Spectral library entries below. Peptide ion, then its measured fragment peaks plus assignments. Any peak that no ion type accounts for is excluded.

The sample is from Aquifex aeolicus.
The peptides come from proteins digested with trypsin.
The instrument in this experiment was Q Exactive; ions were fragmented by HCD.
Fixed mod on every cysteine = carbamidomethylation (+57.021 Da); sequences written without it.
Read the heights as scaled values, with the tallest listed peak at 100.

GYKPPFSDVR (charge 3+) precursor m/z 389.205
175.119 29 y(1)
193.097 44 a(2)
274.187 100 y(2)
409.215 17 y(7)++
446.240 34 b(4)
476.245 34 y(4)
623.320 13 y(5)
720.369 18 y(6)
Est. probability: 99%

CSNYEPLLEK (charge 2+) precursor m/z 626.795
220.075 38 a(2)
276.155 35 y(2)
389.238 53 y(3)
599.377 100 y(5)
874.451 66 y(7)-NH3
891.482 37 y(7)
1005.522 40 y(8)
Est. probability: 98%